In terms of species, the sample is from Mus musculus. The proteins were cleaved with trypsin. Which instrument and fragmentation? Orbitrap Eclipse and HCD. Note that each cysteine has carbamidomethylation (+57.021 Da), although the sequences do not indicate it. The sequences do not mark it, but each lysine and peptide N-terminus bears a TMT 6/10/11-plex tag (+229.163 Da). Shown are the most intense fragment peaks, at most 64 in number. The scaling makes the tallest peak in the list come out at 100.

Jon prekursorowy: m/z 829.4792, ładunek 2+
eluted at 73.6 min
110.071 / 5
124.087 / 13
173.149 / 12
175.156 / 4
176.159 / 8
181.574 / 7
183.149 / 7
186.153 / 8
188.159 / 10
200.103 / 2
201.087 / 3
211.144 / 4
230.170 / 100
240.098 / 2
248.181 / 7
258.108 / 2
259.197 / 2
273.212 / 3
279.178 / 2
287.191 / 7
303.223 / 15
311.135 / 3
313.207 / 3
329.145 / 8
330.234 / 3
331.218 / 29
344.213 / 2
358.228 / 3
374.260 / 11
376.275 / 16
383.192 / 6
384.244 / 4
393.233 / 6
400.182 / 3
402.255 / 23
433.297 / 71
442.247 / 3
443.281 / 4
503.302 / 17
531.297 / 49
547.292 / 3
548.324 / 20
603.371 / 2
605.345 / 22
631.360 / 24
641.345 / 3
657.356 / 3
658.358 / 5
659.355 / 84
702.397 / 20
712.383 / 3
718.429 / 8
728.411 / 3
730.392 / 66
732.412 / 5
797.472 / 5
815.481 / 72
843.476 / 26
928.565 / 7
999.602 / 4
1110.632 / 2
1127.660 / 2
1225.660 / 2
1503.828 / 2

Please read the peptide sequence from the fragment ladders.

The 2+ precursor ion, m/z 829.4792, has neutral mass 1656.944 Da.

With water plus a proton (19.018) as the starting point, the y ladder from the C-terminus reads:
y1 376.275: +357.257 = K(+229.16)
y2 433.297: +57.022 = G
y3 548.324: +115.027 = possibly D
y4 605.345: +57.021 = G
y5 718.429: +113.084 = L/I
y6 815.481: +97.052 = P
y7 928.565: +113.084 = L/I
y8 999.602: +71.037 = A
y9 1127.660: +128.058 = Q
Difference between MH+ and the last y ion: 530.29 = residues left unassigned

The b series is read from the N-terminus and starts from a proton (1.007):
b1 331.218: +330.211 = T with the terminal +229.16
b2 402.255: +71.037 = A
b3 531.297: +129.042 = E
b4 659.355: +128.058 = Q
b5 730.392: +71.037 = A
b6 843.476: +113.084 = L/I
b 1110.632: +267.156 = residues left unassigned
b 1225.660: +115.028 = possibly D
Last b ion to MH+ minus water: 414.28 = a gap (could be G + K(+229.16), in either order)

Reading, N- to C-terminus: TAEQALPLG[115.028 Da]GK (unresolved stretches are given as masses). L is written for L/I.

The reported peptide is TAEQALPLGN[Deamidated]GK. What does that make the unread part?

N[Deamidated] weighs 115.027, for the gap of 115.028.
Calculated mass 1656.945 Da; observed 1656.944 Da.

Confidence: 0.99
Assigned peaks: y1 +K = 376.275, y2 +G = 433.297, y3 +N[Deamidated] = 548.324, y4 +G = 605.345, y5 +L = 718.429, y6 +P = 815.481, y7 +L = 928.565, y8 +A = 999.602, y9 +Q = 1127.660, b1 +T = 331.218, b2 +A = 402.255, b3 +E = 531.297, b4 +Q = 659.355, b5 +A = 730.392, b6 +L = 843.476, b9 +PLG = 1110.632, b10 +N[Deamidated] = 1225.660, b2-H2O = 384.244, b4-H2O = 641.345, b5-H2O = 712.383, a1 = 303.223, a2 = 374.260, a3 = 503.302, a4 = 631.360, a5 = 702.397, internal LP-CO = 183.149, internal QA = 200.103, internal AE = 201.087, internal LP = 211.144, internal EQ-H2O = 240.098, internal EQ = 258.108, internal AEQ-H2O = 311.135, internal AEQ = 329.145, internal PLGN[Deamidated] = 383.192, internal AEQA = 400.182, whole tag = 230.170